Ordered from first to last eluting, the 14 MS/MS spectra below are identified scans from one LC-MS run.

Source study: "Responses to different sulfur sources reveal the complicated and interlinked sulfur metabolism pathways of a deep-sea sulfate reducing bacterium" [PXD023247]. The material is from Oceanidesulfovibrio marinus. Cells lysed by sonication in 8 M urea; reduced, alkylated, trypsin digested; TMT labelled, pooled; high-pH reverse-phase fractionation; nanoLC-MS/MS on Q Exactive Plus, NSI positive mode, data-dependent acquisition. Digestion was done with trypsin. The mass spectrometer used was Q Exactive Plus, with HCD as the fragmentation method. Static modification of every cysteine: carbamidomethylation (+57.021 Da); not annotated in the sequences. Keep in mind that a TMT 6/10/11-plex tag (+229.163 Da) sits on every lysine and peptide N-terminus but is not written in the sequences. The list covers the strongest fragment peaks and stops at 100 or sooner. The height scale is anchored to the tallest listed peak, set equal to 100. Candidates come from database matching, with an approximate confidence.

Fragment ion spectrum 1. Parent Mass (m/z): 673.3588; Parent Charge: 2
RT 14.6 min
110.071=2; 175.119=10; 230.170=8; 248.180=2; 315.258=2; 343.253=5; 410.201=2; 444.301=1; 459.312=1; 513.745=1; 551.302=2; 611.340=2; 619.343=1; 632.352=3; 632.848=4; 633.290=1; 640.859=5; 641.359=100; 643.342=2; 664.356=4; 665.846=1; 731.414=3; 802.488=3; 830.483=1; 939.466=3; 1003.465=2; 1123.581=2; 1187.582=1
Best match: LTSAEVM[Oxidation]GHR
Chance of being right: 99%
Mass error: +0.6 ppm | Share of listed intensity explained: 83% | Stretches of unproven order: S3-E5, M7-H9
Ion assignments:
ion	m/z
y1	175.12
y9	1003.47
b1	343.25
b2	444.30
b5	731.41
b6	830.48
y5-64	551.30
y9-64	939.47
a1	315.26
a6	802.49
p-64(2+)	641.36
p-18(2+)	664.36
imm(H)	110.07
cleaved tag	230.17

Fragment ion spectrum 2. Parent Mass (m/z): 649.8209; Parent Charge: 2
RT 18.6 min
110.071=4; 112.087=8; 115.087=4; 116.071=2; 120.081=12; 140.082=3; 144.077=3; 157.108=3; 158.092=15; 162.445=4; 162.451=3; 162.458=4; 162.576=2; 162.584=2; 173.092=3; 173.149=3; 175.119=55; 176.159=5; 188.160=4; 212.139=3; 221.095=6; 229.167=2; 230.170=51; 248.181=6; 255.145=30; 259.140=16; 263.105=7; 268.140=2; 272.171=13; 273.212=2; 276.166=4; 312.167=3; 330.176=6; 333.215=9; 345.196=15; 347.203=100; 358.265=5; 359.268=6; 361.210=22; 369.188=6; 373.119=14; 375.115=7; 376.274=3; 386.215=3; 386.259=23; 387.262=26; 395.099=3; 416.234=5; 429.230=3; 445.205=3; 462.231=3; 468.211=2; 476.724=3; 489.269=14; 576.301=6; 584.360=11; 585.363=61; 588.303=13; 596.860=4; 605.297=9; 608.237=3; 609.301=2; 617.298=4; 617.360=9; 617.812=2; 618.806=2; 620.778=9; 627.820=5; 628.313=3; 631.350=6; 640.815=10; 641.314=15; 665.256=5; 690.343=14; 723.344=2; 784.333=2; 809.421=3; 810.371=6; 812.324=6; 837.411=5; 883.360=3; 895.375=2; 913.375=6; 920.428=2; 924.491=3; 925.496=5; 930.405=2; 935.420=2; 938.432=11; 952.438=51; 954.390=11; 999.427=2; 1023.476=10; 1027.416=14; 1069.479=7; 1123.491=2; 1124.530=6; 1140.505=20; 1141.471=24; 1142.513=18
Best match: MQSNFDATR
Chance of being right: 99%
Mass error: -1.2 ppm | Share of listed intensity explained: 48% | Stretches of unproven order: none
Ion assignments:
ion	m/z
y1	175.12
y2	276.17
y3	347.20
y4	462.23
y5	609.30
y6	723.34
y7	810.37
y8	938.43
b1	361.21
b2	489.27
b3	576.30
b4	690.34
b5	837.41
b6	952.44
b7	1023.48
b8	1124.53
y1-18	157.11
y1-17	158.09
y2-17	259.14
y3-17	330.18
y4-17	445.21
y8-18	920.43
b6-17	935.42
a1	333.22
a5	809.42
p-18(2+)	640.82
p-17(2+)	641.31
int AT	173.09
int FD	263.11
imm(R-17)	112.09
imm(F)	120.08
cleaved tag	230.17

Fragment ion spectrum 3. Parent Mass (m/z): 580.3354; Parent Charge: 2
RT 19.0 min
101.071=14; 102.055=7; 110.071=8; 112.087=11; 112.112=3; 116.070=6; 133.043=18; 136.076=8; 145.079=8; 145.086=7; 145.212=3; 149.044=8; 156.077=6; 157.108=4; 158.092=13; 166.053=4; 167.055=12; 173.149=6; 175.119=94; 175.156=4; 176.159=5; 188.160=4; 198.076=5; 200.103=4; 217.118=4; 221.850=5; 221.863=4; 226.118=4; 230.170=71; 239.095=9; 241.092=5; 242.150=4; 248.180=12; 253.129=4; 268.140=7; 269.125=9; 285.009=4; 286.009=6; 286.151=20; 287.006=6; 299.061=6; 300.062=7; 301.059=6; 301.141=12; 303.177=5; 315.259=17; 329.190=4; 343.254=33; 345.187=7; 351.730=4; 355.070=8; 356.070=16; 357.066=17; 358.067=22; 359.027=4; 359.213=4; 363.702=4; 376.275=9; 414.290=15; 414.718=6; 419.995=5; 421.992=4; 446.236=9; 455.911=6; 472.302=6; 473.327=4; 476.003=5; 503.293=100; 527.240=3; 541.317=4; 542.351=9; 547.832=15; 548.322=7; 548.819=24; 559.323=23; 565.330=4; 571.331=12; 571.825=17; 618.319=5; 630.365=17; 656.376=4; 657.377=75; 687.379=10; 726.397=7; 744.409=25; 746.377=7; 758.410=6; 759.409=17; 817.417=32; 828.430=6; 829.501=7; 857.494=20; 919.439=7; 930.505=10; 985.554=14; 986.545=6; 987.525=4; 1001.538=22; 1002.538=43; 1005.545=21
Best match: LAQDSLQR
Chance of being right: 99%
Mass error: +0.2 ppm | Share of listed intensity explained: 50% | Stretches of unproven order: none
Ion assignments:
ion	m/z
y1	175.12
y2	303.18
y4	503.29
y5	618.32
y6	746.38
y7	817.42
b1	343.25
b2	414.29
b3	542.35
b4	657.38
b5	744.41
b6	857.49
b7	985.55
y1-18	157.11
y1-17	158.09
y2-17	286.15
b5-18	726.40
a1	315.26
a6	829.50
p-18(2+)	571.33
p-17(2+)	571.83
int AQ	200.10
int LQ	242.15
imm(Q)	101.07
imm(R-17)	112.09
cleaved tag	230.17

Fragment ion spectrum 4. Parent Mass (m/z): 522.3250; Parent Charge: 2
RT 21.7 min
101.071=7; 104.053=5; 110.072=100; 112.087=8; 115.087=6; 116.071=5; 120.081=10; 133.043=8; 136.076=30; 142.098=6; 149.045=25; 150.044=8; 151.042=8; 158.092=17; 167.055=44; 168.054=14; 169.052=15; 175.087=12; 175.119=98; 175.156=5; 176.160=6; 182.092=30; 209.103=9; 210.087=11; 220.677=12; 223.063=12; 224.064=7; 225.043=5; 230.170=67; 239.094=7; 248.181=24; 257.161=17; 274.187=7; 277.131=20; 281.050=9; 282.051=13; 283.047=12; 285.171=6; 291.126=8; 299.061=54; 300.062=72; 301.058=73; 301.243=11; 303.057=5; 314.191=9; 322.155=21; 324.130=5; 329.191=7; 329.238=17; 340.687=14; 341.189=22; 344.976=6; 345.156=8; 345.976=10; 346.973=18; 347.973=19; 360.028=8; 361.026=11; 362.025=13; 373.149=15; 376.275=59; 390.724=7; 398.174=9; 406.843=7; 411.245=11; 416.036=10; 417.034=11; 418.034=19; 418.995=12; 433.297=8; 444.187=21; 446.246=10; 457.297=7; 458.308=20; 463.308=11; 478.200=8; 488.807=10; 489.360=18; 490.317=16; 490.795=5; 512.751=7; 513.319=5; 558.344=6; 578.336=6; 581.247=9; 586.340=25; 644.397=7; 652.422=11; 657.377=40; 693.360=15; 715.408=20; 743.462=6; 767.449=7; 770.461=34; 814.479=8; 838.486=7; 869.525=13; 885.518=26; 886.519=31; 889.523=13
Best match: VQEAIVR
Chance of being right: 99%
Mass error: +1.6 ppm | Share of listed intensity explained: 25% | Stretches of unproven order: none
Ion assignments:
ion	m/z
y1	175.12
y2	274.19
y4	458.31
y6	715.41
b1	329.24
b2	457.30
b3	586.34
b4	657.38
b5	770.46
b6	869.53
y1-17	158.09
y2-17	257.16
y5-18(2+)	285.17
a1	301.24
a3	558.34
p-18(2+)	513.32
imm(Q)	101.07
imm(R-17)	112.09
cleaved tag	230.17

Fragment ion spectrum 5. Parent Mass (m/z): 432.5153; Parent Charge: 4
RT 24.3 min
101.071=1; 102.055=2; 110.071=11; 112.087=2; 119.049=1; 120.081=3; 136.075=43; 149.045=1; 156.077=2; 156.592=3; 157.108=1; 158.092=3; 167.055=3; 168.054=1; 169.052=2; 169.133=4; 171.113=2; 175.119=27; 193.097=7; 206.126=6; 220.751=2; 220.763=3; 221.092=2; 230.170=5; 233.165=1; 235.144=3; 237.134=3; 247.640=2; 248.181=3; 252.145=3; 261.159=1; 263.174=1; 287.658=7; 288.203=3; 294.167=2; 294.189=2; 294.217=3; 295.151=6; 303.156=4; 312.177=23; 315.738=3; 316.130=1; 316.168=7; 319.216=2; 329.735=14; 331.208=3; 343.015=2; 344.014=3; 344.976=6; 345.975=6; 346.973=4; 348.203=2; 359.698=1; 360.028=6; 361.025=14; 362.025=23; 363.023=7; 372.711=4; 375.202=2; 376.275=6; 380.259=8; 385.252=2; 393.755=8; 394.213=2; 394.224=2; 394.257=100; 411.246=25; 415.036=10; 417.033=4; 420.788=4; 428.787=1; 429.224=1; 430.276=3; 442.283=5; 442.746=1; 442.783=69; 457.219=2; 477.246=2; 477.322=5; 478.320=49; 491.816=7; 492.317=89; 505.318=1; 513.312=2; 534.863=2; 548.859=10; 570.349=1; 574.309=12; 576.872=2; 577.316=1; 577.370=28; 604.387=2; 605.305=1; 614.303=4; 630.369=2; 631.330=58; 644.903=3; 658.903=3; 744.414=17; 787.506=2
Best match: KAEPVLGYVHR
Chance of being right: 99%
Mass error: +1.5 ppm | Share of listed intensity explained: 69% | Stretches of unproven order: none
Ion assignments:
ion	m/z
y1	175.12
y2	312.18
y2(2+)	156.59
y3	411.25
y3(2+)	206.13
y4	574.31
y4(2+)	287.66
y5	631.33
y5(2+)	316.17
y6	744.41
y6(2+)	372.71
b1(2+)	294.22
b2(2+)	329.74
b3	787.51
b3(2+)	394.26
b4(2+)	442.78
b5(2+)	492.32
b6(2+)	548.86
b7(2+)	577.37
b8(2+)	658.90
y1-18	157.11
y1-17	158.09
y2-18	294.17
y2-17	295.15
y5-17	614.30
b3-18(2+)	385.25
int LG	171.11
int GY-28	193.10
int GY	221.09
int VH	237.13
int GYVH	457.22
imm(E)	102.06
imm(H)	110.07
imm(R-17)	112.09
imm(Y)	136.08
cleaved tag	230.17

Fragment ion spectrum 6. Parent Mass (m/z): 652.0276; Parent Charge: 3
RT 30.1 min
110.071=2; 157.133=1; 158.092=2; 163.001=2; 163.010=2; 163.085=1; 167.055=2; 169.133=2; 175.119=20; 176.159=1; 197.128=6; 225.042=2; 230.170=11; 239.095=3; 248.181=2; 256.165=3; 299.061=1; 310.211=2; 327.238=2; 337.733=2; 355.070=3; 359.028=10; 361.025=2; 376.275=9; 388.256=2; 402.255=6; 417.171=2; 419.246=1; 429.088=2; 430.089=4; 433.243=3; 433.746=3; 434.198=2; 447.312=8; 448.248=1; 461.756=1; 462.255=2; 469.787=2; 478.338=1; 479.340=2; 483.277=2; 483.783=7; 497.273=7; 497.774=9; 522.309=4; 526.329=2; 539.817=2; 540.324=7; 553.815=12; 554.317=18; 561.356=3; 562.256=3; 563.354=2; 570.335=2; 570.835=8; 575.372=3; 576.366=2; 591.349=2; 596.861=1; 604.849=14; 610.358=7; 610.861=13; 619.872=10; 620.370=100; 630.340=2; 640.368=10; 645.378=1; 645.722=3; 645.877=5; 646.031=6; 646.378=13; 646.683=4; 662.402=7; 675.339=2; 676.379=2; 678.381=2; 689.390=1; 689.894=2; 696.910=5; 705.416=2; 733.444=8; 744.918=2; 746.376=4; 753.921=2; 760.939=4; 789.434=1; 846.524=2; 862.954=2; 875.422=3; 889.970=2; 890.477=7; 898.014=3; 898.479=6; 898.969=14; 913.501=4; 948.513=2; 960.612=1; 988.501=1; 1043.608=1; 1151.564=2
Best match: SKEYLEALQSGDR
Chance of being right: 99%
Mass error: +1.9 ppm | Share of listed intensity explained: 22% | Stretches of unproven order: S1-K2, S10-D12
Ion assignments:
ion	m/z
y1	175.12
y4	434.20
y5	562.26
y6	675.34
y7	746.38
y8	875.42
y9	988.50
y10	1151.56
b2(2+)	337.73
b3(2+)	402.26
b4(2+)	483.78
b5(2+)	540.32
b6(2+)	604.85
b7(2+)	640.37
b8(2+)	696.91
b9(2+)	760.94
b12(2+)	890.48
y1-17	158.09
y4-17	417.17
cleaved tag	230.17

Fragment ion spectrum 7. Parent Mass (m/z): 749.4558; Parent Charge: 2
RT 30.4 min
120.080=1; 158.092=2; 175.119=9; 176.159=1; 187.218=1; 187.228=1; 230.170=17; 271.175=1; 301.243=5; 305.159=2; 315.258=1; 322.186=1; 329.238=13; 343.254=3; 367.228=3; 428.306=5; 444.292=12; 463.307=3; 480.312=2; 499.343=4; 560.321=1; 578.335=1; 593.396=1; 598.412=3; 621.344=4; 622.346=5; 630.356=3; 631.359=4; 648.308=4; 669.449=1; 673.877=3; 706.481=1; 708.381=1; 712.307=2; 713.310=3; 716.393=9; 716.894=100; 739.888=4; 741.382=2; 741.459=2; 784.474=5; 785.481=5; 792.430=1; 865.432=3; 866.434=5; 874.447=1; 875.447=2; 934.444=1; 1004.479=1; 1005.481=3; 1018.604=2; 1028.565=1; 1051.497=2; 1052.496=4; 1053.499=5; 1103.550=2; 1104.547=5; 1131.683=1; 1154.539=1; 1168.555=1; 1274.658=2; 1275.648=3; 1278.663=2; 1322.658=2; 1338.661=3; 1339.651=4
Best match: HILIVDDSK
Chance of being right: 90%
Mass error: +0.1 ppm | Share of listed intensity explained: 11% | Stretches of unproven order: V5-D6, S8-K9
Ion assignments:
ion	m/z
y2	463.31
y3	578.34
y5	792.43
y7	1018.60
y8	1131.68
b1	367.23
b2	480.31
b3	593.40
b4	706.48
y3-18	560.32
cleaved tag	230.17
Looks chimeric with: VVAVADNEM[Oxidation]FR, charge 2, m/z 748.39; its peaks: y1 175.12, y2 322.19, b2 428.31, b3 499.34, b4 598.41, b5 669.45, y5 712.31, b6 784.47

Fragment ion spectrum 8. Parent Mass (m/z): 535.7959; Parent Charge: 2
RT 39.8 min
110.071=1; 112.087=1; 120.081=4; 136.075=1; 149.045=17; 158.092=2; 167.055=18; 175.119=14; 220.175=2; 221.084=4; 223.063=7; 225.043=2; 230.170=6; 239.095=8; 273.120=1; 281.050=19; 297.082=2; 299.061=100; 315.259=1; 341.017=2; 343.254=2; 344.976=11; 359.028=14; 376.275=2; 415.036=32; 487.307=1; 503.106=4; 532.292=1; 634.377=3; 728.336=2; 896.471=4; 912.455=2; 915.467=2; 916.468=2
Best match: LSGFFDR
Chance of being right: 90%
Mass error: +1.2 ppm | Share of listed intensity explained: 14% | Stretches of unproven order: S2-G3, F5-D6
Ion assignments:
ion	m/z
y1	175.12
y6	728.34
b1	343.25
b3	487.31
b4	634.38
b6	896.47
y1-17	158.09
y2-17	273.12
a1	315.26
imm(R-17)	112.09
imm(F)	120.08
cleaved tag	230.17

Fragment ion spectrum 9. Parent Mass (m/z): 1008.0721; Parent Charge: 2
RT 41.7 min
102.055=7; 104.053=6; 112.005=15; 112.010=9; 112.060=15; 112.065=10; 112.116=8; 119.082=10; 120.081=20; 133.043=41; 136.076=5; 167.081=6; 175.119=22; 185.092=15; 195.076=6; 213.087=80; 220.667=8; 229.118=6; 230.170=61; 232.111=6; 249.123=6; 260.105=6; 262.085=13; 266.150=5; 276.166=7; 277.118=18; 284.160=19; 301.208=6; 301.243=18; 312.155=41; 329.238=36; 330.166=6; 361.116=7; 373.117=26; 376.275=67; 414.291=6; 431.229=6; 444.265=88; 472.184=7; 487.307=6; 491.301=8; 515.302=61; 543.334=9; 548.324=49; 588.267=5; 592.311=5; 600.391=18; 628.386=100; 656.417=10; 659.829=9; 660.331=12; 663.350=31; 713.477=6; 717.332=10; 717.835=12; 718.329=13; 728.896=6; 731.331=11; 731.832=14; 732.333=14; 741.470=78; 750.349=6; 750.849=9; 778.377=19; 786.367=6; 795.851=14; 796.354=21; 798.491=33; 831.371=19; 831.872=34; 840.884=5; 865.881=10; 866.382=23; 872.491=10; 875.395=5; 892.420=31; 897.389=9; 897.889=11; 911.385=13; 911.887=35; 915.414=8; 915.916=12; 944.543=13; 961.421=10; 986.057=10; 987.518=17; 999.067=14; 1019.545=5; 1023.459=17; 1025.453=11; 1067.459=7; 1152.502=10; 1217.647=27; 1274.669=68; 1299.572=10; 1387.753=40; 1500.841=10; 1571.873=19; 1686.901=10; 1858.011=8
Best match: VDAIIGPTTSGNTLAVTR
Chance of being right: 99%
Mass error: +1.7 ppm | Share of listed intensity explained: 39% | Stretches of unproven order: P7-T8, T9-V16
Ion assignments:
ion	m/z
y1	175.12
y2	276.17
y10	1019.55
y12	1217.65
y13	1274.67
y14	1387.75
y15	1500.84
y16	1571.87
y17	1686.90
b1	329.24
b2	444.27
b3	515.30
b4	628.39
b5	741.47
b6	798.49
a1	301.24
a3	487.31
a4	600.39
a5	713.48
p-18(2+)	999.07
cleaved tag	230.17

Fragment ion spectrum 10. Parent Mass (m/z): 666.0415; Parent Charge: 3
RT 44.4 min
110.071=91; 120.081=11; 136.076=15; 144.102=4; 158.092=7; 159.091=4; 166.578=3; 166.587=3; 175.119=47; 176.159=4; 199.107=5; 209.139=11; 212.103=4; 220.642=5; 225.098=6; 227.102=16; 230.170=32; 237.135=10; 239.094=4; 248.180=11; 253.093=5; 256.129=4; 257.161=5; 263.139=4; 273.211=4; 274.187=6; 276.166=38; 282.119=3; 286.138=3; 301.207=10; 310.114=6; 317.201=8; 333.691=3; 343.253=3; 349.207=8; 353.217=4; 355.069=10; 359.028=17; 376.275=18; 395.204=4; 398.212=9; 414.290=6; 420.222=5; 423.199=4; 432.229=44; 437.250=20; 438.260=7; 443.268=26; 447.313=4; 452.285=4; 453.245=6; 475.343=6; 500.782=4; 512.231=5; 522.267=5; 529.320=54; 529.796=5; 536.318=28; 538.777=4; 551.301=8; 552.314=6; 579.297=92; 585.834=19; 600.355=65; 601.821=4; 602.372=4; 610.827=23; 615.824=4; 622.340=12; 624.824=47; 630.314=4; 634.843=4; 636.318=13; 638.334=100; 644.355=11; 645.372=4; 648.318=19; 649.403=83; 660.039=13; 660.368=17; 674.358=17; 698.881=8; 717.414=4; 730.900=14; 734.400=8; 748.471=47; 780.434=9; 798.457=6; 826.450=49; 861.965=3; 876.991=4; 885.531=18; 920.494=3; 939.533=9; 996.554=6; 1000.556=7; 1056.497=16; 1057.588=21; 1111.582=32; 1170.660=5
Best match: ALDAPELGDHVLVYVR
Chance of being right: 99%
Mass error: +1.7 ppm | Share of listed intensity explained: 60% | Stretches of unproven order: P5-E6
Ion assignments:
ion	m/z
y1	175.12
y2	274.19
y3	437.25
y4	536.32
y5	649.40
y6	748.47
y7	885.53
y7(2+)	443.27
y8	1000.56
y8(2+)	500.78
y10	1170.66
y10(2+)	585.83
y12(2+)	698.88
y13(2+)	734.40
b1	301.21
b2	414.29
b3	529.32
b4	600.36
b6	826.45
b7	939.53
b8	996.55
b9	1111.58
b10(2+)	624.82
b11(2+)	674.36
b12(2+)	730.90
b13(2+)	780.43
b14(2+)	861.97
y1-17	158.09
y2-17	257.16
y3-17	420.22
b10-18(2+)	615.82
a1	273.21
a6	798.46
p-18(3+)	660.04
p-17(3+)	660.37
int PE-28	199.11
int HV-28	209.14
int DH-28	225.10
int PE	227.10
int HV	237.14
int DH	253.09
int VY	263.14
int LGD	286.14
int GDH	310.11
int LGDH	423.20
int PELGD	512.23
imm(H)	110.07
imm(Y)	136.08
cleaved tag	230.17

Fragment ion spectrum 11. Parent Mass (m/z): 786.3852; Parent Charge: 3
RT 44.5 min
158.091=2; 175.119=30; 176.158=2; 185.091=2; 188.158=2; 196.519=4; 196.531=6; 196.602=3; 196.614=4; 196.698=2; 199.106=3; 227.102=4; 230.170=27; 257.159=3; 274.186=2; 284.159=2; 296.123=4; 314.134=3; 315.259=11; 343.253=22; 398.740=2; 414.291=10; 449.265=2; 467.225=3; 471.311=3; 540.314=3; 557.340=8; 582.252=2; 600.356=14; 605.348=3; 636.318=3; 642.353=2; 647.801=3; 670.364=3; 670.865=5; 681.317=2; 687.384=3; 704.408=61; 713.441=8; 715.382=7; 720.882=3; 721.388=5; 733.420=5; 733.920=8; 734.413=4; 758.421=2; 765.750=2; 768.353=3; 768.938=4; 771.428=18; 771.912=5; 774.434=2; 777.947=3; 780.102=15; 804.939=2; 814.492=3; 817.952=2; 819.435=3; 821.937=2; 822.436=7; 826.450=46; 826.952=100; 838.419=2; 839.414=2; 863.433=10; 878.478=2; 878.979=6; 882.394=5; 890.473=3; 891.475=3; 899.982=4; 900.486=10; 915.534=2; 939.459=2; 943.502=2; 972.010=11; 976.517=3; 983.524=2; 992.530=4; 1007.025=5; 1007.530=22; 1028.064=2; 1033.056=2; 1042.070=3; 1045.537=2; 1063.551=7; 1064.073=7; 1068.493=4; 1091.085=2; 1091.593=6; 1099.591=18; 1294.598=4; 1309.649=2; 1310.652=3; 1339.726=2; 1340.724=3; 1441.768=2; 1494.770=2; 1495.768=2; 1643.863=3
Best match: FLDEELSPESVNSVDYER
Chance of being right: 90%
Mass error: +2.7 ppm | Share of listed intensity explained: 16% | Stretches of unproven order: F1-D3, P8-E9, S10-V11, Y16-E17
Ion assignments:
ion	m/z
y1	175.12
y3	467.23
y4	582.25
y5	681.32
y6	768.35
y7	882.39
y9	1068.49
y11	1294.60
y11(2+)	647.80
b3	605.35
b5	863.43
b6	976.52
b7	1063.55
y1-17	158.09
b7-18	1045.54
cleaved tag	230.17

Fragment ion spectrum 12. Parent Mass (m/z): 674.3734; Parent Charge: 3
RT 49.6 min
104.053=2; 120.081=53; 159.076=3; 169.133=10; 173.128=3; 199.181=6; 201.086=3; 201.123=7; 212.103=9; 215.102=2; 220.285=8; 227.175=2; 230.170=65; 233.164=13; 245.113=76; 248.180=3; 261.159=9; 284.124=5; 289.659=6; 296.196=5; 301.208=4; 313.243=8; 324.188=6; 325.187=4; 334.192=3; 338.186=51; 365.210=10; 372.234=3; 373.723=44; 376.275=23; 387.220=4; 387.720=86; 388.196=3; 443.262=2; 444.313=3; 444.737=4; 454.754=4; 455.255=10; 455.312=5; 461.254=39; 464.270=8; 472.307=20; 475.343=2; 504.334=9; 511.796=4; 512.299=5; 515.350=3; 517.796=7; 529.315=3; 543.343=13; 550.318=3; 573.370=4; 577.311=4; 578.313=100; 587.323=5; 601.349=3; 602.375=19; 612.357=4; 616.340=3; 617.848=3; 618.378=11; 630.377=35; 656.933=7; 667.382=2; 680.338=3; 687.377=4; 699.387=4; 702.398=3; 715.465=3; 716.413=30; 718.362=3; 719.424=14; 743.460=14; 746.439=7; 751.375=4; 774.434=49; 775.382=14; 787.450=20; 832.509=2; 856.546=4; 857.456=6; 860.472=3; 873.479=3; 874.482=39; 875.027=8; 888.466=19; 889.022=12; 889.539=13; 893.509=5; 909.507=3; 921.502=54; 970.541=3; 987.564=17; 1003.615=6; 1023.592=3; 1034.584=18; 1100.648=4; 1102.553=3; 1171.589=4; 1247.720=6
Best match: DLEMGIVDSLTNQK
Chance of being right: 90%
Mass error: +3.3 ppm | Share of listed intensity explained: 14% | Stretches of unproven order: D1-E3, V7-D8
Ion assignments:
ion	m/z
y1	376.28
y2	504.33
y3	618.38
y4	719.42
y5	832.51
b3	587.32
b4	718.36
b5	775.38
b6	888.47
b8	1102.55
y3-17	601.35
y4-17	702.40
b9-18	1171.59
a6	860.47
imm(M)	104.05
cleaved tag	230.17
Looks chimeric with: AYNPVFIISANKPE, charge 3, m/z 674.39; its peaks: y2 245.11, b2 464.27, b3 578.31, y4 716.41, b5 774.43, y5 787.45, y6 874.48, b6 921.50, y7 987.56, b7 1034.58, y8 1100.65, y9 1247.72

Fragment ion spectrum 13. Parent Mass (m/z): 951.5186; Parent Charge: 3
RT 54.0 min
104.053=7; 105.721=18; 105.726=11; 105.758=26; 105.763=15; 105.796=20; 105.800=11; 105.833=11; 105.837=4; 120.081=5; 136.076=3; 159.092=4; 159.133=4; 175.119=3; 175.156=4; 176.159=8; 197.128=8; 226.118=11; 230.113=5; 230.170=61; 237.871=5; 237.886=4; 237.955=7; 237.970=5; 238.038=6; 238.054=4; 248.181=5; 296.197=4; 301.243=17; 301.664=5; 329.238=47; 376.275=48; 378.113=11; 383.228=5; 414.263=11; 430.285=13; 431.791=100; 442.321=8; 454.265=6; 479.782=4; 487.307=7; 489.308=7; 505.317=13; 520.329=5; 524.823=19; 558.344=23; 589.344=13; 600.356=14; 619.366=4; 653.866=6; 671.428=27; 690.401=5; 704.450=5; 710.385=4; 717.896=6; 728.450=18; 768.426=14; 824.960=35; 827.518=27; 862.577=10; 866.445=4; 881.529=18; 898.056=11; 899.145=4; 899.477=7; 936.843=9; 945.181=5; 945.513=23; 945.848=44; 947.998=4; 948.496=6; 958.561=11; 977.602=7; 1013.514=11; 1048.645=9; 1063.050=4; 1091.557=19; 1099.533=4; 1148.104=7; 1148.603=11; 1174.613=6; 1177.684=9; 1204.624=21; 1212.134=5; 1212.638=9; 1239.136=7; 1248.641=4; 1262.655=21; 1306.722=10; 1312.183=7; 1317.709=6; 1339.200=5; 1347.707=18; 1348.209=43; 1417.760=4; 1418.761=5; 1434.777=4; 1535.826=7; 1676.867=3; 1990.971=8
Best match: VTGAIGVMMDLTQEEADKEK
Chance of being right: 99%
Mass error: +2.1 ppm | Share of listed intensity explained: 66% | Stretches of unproven order: M9-D10
Ion assignments:
ion	m/z
y1	376.28
y2	505.32
y3	862.58
y3(2+)	431.79
y4	977.60
y4(2+)	489.31
y5	1048.65
y5(2+)	524.82
y6	1177.68
y6(2+)	589.34
y7	1306.72
y7(2+)	653.87
y8	1434.78
y8(2+)	717.90
y9	1535.83
y9(2+)	768.43
y10(2+)	824.96
y12(2+)	948.00
y13(2+)	1013.51
y14(2+)	1063.05
y15(2+)	1091.56
y16(2+)	1148.10
y18(2+)	1212.13
y19(2+)	1262.66
b1	329.24
b2	430.29
b3	487.31
b4	558.34
b5	671.43
b6	728.45
b7	827.52
b8	958.56
b10	1204.62
b11	1317.71
b12	1418.76
b17	1990.97
b18(2+)	1174.61
b19(2+)	1239.14
y8-17	1417.76
a1	301.24
p-18(3+)	945.51
p-17(3+)	945.85
int TQ	230.11
int MMD	378.11
imm(M)	104.05
cleaved tag	230.17
y12(2+) M+1	948.50
y16(2+) M+1	1148.60
y18(2+) M+1	1212.64

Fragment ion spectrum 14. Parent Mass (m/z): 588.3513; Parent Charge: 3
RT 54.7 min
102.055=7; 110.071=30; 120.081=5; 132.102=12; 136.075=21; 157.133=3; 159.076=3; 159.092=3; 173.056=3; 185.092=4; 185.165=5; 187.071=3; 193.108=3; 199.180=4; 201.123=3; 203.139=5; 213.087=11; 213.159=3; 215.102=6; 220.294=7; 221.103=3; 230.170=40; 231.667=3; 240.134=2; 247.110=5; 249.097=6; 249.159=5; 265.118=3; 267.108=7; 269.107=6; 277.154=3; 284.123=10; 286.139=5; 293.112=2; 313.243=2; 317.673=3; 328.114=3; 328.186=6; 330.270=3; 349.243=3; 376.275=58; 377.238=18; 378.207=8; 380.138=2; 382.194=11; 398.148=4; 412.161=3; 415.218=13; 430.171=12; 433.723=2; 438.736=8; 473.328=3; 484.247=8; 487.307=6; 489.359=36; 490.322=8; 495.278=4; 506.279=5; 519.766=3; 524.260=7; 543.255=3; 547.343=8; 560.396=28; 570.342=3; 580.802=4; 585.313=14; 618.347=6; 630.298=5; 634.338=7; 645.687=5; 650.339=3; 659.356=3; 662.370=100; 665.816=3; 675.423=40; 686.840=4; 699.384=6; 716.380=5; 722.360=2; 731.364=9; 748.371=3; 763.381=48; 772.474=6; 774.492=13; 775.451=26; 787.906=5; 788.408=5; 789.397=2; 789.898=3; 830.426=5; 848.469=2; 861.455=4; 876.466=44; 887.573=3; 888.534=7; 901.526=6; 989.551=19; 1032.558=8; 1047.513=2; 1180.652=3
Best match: FEQELLVDALK
Chance of being right: 99%
Mass error: +2.2 ppm | Share of listed intensity explained: 41% | Stretches of unproven order: none
Ion assignments:
ion	m/z
y1	376.28
y2	489.36
y3	560.40
y4	675.42
y5	774.49
y6	887.57
b1	377.24
b2	506.28
b3	634.34
b4	763.38
b5	876.47
b6	989.55
a1	349.24
a5	848.47
int VDA	286.14
int LVD	328.19
imm(E)	102.06
imm(F)	120.08
cleaved tag	230.17
Looks chimeric with: FLGDIIYEHMEKPDAI, charge 4, m/z 588.07; its peaks: y1 132.10, y2 203.14, y4 415.22, b2 490.32, b3 547.34, b4 662.37, y5 772.47, b5 775.45, b6 888.53, y7 1032.56